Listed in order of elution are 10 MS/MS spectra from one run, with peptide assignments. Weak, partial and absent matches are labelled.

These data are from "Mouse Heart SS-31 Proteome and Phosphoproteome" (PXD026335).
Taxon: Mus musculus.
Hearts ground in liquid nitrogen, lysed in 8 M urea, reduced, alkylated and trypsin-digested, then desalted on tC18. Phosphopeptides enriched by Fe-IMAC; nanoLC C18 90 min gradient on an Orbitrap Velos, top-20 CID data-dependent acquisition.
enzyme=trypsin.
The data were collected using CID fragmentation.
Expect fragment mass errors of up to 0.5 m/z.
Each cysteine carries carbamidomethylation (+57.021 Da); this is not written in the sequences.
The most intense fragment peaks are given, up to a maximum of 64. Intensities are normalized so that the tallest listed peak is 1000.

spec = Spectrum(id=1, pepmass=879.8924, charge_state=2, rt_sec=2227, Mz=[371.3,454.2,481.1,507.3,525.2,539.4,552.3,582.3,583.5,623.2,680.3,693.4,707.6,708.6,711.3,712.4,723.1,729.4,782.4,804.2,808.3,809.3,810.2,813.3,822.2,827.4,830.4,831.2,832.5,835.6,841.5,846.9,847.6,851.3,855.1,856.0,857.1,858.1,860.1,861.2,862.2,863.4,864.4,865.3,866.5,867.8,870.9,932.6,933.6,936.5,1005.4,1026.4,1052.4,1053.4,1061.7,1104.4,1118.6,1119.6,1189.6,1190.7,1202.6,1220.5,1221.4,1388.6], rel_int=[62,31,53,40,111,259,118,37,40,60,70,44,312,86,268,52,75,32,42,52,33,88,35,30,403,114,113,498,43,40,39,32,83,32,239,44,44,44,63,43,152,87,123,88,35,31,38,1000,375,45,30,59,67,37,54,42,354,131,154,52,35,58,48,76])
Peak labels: y3 at 371.3; y5 at 539.4; y7 at 707.6; y8 at 835.6; y9 at 932.6; y10 at 1061.7; y11 at 1118.6; y12 at 1189.6; b8 at 827.4; b10 at 1052.4; b12 at 1220.5; b14 at 1388.6; b4-H2O at 481.1; b5-H2O at 552.3; b6-H2O at 623.2; b7-H2O at 680.3; b8-H3PO4 at 729.4; b8-H2O at 809.3; b12-H2O at 1202.6; p-H3PO4 2+ at 831.2; p-H2O 2+ at 870.9; y7 13C at 708.6; b8-H2O 13C at 810.2; y9 13C at 933.6; b10 13C at 1053.4; y11 13C at 1119.6; y12 13C at 1190.7; b12 13C at 1221.4
Hits:
1) ES(+79.97)SDAAGEPQPAPAPVR 55%
2) ESS(+79.97)DAAGEPQPAPAPVR 45%
The fragments leave the site open.
From protein: Troponin I, cardiac muscle (Tnni3, P48787)
Residues: 4-20
Protein's organism: Mus musculus

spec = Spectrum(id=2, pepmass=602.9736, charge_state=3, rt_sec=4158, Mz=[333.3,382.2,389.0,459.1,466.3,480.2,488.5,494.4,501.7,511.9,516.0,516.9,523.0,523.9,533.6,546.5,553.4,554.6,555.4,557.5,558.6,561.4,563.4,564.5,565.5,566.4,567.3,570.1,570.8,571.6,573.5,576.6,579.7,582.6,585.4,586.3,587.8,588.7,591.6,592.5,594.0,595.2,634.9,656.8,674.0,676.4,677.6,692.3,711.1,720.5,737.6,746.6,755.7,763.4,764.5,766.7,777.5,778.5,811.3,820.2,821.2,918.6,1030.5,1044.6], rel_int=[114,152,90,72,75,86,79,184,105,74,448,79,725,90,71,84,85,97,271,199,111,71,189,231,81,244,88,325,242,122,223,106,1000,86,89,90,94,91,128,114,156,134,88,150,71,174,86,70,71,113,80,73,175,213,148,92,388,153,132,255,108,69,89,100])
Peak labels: y2 at 333.3; y4 at 563.4; y5 at 676.4; y6 at 777.5; y9 at 1044.6; y9 2+ at 523.0; y10 2+ at 587.8; y13 2+ at 755.7; y14 2+ at 820.2; y15 3+ at 579.7; b7 at 763.4; b7 2+ at 382.2; b10 at 1030.5; b10 2+ at 516.0; b11 2+ at 566.4; y12-H2O 2+ at 711.1; y5 13C at 677.6; y6 13C at 778.5
Hits:
1) APEAQHEPGITITEWK 99%
Modified residues: none
Precursor mass error: +2.3 ppm
From protein: Phosphorylase b kinase regulatory subunit beta (Phkb, Q7TSH2)
Residues: 697-712
Protein's organism: Mus musculus

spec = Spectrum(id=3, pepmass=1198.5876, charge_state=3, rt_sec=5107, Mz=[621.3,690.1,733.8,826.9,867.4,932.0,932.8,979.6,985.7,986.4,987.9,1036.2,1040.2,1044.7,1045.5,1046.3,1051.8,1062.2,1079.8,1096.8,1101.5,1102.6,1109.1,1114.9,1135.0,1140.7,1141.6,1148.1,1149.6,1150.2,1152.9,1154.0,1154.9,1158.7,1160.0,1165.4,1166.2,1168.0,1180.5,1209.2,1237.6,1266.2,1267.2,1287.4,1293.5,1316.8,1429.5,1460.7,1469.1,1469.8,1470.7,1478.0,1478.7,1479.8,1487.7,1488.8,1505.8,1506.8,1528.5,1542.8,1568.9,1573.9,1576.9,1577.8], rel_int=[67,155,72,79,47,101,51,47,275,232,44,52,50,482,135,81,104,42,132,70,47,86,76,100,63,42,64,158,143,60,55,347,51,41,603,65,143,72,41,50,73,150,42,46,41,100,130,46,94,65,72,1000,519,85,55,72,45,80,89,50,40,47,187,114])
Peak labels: y10 at 1154.0; y12 2+ at 690.1; y17 2+ at 932.0; y19 2+ at 1044.7; y20 2+ at 1109.1; y22 2+ at 1209.2; y23 2+ at 1237.6; y24 2+ at 1266.2; y25 2+ at 1316.8; y27 2+ at 1429.5; y28 2+ at 1478.0; y28 3+ at 985.7; y29 2+ at 1528.5; y30 3+ at 1051.8; b15 at 1505.8; y7-NH3 at 867.4; b6-H2O at 621.3; b11-H2O at 1101.5; b11-NH3 at 1102.6; b15-H2O at 1487.7; y30 2+ or y14-H2O at 1576.9; y10 13C at 1154.9
Hits:
1) TAST(+79.97)PTPPQTGGSLEPQPNGESPQVAVIIRPDDR selected as M+1 45%
2) TAS(+79.97)TPTPPQTGGSLEPQPNGESPQVAVIIRPDDR selected as M+1 30%
3) T(+79.97)ASTPTPPQTGGSLEPQPNGESPQVAVIIRPDDR selected as M+1 10%
The fragments leave the site open.
From protein: Eukaryotic translation initiation factor 4 gamma 1 (Eif4g1, Q6NZJ6)
Residues: 209-242
Protein's organism: Mus musculus

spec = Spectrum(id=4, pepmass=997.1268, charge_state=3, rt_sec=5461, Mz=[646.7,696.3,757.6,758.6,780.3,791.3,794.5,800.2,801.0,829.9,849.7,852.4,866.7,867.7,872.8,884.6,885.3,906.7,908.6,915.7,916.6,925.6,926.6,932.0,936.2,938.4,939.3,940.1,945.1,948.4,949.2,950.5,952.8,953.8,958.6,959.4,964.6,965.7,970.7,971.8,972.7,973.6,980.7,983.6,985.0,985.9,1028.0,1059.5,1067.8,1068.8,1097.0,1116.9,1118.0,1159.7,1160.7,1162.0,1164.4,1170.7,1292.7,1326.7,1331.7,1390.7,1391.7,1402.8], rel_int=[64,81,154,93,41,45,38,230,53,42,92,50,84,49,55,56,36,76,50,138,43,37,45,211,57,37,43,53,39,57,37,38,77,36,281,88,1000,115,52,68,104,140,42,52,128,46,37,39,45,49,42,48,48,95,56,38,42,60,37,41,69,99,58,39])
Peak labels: y7 at 757.6; y11 at 1159.7; y13 at 1331.7; y14 at 1402.8; y16 2+ at 800.2; y17 2+ at 849.7; b12 at 1390.7; b17 2+ at 915.7; y9-H2O at 983.6; b8-H2O at 948.4; b12-H3PO4 at 1292.7; b17-H3PO4 2+ at 866.7; b21-H3PO4 2+ at 1067.8; p-H3PO4 3+ at 964.6; y7 13C at 758.6; y11 13C at 1160.7; b12 13C at 1391.7
Hits:
1) LGS(+79.97)PARHS(+79.97)PLDVPVAGDGTEDPSLTALR selected as M+1 85%
Modified residues: phosphorylation on S3 and phosphorylation on S8
From protein: Palmdelphin (Palmd, Q9JHU2)
Residues: 513-540
Protein's organism: Mus musculus

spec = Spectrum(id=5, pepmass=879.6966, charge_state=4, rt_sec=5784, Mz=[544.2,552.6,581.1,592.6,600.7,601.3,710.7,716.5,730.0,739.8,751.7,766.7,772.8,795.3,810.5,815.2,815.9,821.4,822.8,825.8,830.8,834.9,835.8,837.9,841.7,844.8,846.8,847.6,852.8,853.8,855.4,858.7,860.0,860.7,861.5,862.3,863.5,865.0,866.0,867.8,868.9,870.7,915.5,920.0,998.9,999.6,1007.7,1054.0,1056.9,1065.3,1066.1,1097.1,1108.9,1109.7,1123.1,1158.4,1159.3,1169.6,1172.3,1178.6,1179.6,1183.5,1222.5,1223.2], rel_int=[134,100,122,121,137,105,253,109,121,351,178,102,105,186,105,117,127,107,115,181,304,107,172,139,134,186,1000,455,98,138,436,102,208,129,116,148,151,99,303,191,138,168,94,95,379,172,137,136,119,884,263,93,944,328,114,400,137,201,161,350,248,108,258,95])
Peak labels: -
Hits: unidentified

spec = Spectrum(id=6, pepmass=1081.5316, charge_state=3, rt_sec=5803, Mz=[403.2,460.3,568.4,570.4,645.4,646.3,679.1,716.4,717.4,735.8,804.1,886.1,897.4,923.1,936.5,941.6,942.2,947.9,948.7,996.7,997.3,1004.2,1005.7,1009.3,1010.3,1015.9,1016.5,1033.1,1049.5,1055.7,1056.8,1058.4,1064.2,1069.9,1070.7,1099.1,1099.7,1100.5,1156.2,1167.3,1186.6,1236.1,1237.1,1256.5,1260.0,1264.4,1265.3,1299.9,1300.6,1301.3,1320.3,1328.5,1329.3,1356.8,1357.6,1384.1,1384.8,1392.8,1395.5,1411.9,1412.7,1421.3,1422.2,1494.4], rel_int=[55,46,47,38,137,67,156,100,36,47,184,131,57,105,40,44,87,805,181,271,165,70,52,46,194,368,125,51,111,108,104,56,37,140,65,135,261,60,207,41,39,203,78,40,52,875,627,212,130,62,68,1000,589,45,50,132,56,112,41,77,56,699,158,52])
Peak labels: y5 at 568.4; y9 at 1058.4; y10 at 1186.6; y12 at 1356.8; y12 2+ at 679.1; y14 2+ at 804.1; y19 2+ at 1055.7; y20 2+ at 1099.1; y22 2+ at 1236.1; y23 2+ at 1264.4; y25 2+ at 1328.5; y25 3+ at 886.1; y28 2+ at 1494.4; y29 3+ at 1015.9; b4 at 403.2; b5 at 460.3; b7 at 645.4; b8 at 716.4; b6-H2O at 570.4; y17 2+ or y27 3+ at 947.9; y28 3+ or y18-NH3 2+ at 996.7; y11 or y24 2+ at 1299.9; b7 13C at 646.3; b8 13C at 717.4
Hits:
1) (+27.99)-GIGFGQGAGCLSTDTGEHLGLQFQQSPKPAR 85%
Modified residues: formylation on the N-terminus
Precursor mass error: +4.8 ppm
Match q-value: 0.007
From protein: Cysteine and glycine-rich protein 3 (Csrp3, P50462)
Residues: 70-100
Protein's organism: Mus musculus

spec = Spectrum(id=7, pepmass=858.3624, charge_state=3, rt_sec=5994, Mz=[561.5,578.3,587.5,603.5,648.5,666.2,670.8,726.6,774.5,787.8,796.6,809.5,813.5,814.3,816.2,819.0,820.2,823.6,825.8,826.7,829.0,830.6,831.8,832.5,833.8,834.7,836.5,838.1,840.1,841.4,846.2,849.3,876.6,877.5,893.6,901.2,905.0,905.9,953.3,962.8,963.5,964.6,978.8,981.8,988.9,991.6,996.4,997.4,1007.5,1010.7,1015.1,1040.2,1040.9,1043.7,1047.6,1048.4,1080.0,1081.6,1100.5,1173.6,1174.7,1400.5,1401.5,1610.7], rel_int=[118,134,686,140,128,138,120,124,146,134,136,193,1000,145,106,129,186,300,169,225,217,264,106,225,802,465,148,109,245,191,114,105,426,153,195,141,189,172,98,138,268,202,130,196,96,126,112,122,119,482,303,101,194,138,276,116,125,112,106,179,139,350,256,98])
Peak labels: y5 at 561.5; y6 at 648.5; y8 at 876.6; y9 at 963.5; y11 at 1173.6; y11 2+ at 587.5; y19 2+ at 1015.1; b12 at 1400.5; b14 at 1610.7; p-H3PO4 3+ at 825.8; y9 13C at 964.6; y11 13C at 1174.7; b12 13C at 1401.5
Hits:
1) YAYFN(+0.98)GCSS(+79.97)PTAPLSPMSPPGYK 30%

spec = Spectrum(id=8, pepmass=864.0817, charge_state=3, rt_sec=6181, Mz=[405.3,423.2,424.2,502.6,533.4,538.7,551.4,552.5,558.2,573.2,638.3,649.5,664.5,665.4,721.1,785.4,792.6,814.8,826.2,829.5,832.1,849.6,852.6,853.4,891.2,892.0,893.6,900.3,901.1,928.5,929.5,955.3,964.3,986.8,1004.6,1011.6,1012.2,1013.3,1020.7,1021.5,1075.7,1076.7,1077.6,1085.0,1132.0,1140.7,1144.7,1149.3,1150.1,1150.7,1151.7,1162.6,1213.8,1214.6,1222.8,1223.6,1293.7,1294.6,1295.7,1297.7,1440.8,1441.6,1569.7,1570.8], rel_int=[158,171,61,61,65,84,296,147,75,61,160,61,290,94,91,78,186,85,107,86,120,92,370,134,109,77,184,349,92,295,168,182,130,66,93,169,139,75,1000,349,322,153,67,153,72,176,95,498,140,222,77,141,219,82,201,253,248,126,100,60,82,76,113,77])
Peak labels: y3 at 423.2; y4 at 551.4; y5 at 664.5; y6 at 792.6; y7 at 893.6; y9 at 1150.7; y10 at 1297.7; y10 2+ at 649.5; y13 2+ at 832.1; b8 at 829.5; b9 at 928.5; b10 at 1075.7; b10 2+ at 538.7; b11 at 1162.6; b12 at 1293.7; b13 at 1440.8; b13 2+ at 721.1; b14 at 1569.7; b14 2+ at 785.4; b15 2+ at 849.6; b16 2+ at 900.3; b17 2+ at 964.3; b18 2+ at 1020.7; b19 2+ at 1085.0; b20 2+ at 1149.3; b21 2+ at 1222.8; y3-H2O at 405.3; y4-H2O at 533.4; y8-NH3 at 1004.6; b11-H2O at 1144.7; b16-H2O 2+ at 891.2; b17-H2O 2+ at 955.3; b18-H2O 2+ at 1011.6; b21-H2O 2+ at 1213.8; y3 13C at 424.2; y5 13C at 665.4; b9 13C at 929.5; b10 13C at 1076.7; y9 13C at 1151.7; b12 13C at 1294.6; b13 13C at 1441.6; b14 13C at 1570.8
Hits:
1) (+27.99)-RIEGGSSNVFSMFEQTQIQEFK 70%

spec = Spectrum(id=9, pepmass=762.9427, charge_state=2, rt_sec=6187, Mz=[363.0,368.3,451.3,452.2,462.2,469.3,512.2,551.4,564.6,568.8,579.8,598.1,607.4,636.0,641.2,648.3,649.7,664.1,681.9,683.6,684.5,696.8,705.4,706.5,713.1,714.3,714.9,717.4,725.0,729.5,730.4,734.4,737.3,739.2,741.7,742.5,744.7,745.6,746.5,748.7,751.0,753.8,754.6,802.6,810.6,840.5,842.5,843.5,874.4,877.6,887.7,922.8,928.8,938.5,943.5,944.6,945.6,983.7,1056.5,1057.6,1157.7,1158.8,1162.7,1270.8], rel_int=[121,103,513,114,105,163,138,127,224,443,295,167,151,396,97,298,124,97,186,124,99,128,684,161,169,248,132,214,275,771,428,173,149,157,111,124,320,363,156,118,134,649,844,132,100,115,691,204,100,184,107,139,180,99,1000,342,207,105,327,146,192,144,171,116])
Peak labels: y4 at 462.2; y6 at 648.3; y7 at 705.4; y8 at 842.5; y9 at 943.5; y10 at 1056.5; y11 at 1157.7; y12 at 1270.8; y12 2+ at 636.0; b3 at 368.3; b4 at 469.3; b6 at 683.6; b8 at 877.6; b11 at 1162.7; b4-H2O at 451.3; b7-H2O at 802.6; p-H2O 2+ at 753.8; b4-H2O 13C at 452.2; y7 13C at 706.5; y8 13C at 843.5; y9 13C at 944.6; y10 13C at 1057.6; y11 13C at 1158.8
Hits:
1) (+27.99)-LILTLTHGSVVSTR 70%

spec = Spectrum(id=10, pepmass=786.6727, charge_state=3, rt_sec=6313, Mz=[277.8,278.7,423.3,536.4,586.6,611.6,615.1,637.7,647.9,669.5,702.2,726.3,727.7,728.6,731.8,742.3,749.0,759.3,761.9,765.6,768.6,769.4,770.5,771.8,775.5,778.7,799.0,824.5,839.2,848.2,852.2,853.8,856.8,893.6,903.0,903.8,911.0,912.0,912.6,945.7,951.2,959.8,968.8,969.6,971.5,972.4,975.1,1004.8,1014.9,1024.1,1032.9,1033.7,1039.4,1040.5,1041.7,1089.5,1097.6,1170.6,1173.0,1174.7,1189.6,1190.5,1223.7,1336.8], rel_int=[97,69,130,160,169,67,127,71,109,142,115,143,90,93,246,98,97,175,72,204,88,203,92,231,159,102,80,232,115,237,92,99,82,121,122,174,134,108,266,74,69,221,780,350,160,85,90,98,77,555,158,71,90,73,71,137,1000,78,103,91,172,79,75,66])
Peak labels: y3 at 423.3; y4 at 536.4; y6 at 765.6; y7 at 893.6; b8 at 824.5; b9 at 971.5; b11 at 1189.6; b12 at 1336.8; b15 2+ at 848.2; b17 2+ at 968.8; b18 2+ at 1032.9; b15-H3PO4 2+ at 799.0; b15-H2O 2+ at 839.2; b16-H2O 2+ at 903.0; b9 13C at 972.4; b11 13C at 1190.5
Hits:
1) IEGGSS(+79.97)NVFSMFEQTQIQEF 50%
2) IEGGS(+79.97)SNVFSMFEQTQIQEF 40%
The fragments leave the site open.